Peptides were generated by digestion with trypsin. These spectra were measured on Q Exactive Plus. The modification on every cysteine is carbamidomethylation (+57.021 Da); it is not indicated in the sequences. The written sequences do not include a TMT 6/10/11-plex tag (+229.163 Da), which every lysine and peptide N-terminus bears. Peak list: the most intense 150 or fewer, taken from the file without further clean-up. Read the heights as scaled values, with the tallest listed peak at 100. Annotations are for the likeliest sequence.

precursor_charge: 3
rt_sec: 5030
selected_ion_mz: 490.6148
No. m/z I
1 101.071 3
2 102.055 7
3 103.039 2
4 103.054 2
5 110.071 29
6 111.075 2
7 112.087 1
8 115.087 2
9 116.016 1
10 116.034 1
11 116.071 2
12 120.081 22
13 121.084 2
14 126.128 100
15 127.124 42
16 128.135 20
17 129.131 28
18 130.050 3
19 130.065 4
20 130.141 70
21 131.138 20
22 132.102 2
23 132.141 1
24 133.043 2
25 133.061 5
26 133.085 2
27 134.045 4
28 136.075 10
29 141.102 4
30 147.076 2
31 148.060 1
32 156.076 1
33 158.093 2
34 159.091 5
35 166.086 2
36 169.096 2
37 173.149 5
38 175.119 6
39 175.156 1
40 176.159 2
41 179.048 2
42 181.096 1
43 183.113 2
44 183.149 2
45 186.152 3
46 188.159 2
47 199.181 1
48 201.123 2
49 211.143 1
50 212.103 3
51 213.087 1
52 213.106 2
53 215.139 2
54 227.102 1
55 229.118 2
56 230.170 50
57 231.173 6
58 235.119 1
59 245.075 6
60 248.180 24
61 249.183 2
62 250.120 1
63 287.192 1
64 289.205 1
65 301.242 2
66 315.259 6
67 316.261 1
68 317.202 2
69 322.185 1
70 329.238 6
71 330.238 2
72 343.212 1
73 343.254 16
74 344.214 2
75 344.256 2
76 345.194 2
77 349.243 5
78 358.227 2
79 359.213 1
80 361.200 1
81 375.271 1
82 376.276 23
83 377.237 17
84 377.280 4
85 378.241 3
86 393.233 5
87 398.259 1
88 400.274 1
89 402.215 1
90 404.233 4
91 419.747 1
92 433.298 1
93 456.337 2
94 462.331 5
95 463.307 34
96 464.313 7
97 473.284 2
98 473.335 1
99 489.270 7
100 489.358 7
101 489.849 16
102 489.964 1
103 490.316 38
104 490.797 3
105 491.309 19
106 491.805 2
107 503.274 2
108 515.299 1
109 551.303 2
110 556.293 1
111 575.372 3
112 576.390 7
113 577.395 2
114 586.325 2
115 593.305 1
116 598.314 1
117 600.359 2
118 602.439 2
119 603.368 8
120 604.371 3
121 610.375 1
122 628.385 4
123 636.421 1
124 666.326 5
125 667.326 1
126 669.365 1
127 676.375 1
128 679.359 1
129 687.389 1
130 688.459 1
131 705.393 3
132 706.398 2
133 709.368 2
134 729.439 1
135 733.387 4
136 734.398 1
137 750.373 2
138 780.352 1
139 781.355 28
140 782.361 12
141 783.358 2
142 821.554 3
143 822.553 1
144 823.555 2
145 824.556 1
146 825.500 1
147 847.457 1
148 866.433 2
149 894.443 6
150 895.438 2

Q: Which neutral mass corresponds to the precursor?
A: The value is 1468.823 Da, the product of (m/z − 1.00728) and 3.

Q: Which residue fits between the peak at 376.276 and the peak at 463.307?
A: The separation is 87.031, consistent with serine (S) at residue mass 87.032.

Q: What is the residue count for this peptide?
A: Its length is 9 residues.

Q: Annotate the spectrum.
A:
- y(1)+, 376.276
- y(2)+, 463.307
- y(3)+, 576.390
- b(1)+, 317.202
- b(2)+, 404.233
- b(3)+, 551.303
- b(4)+, 666.326
- b(5)+, 781.355
- b(6)+, 894.443
- a(1)+, 289.205
- F immonium, 120.081
- intact tag, 230.170
- reporter, 126.128
- reporter, 127.124
- reporter, 128.135
- reporter, 129.131
- reporter, 130.141
- reporter, 131.138
- F immonium M+1, 121.084
- reporter M+1, 132.141
- intact tag M+1, 231.173
- y(1)+ M+1, 377.280
- y(2)+ M+1, 464.313
- y(3)+ M+1, 577.395
- b(4)+ M+1, 667.326
- b(5)+ M+1, 782.361
- b(5)+ M+2, 783.358

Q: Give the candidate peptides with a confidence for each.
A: SSFDDLISK, 99%

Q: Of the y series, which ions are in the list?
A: y1, y2 and y3.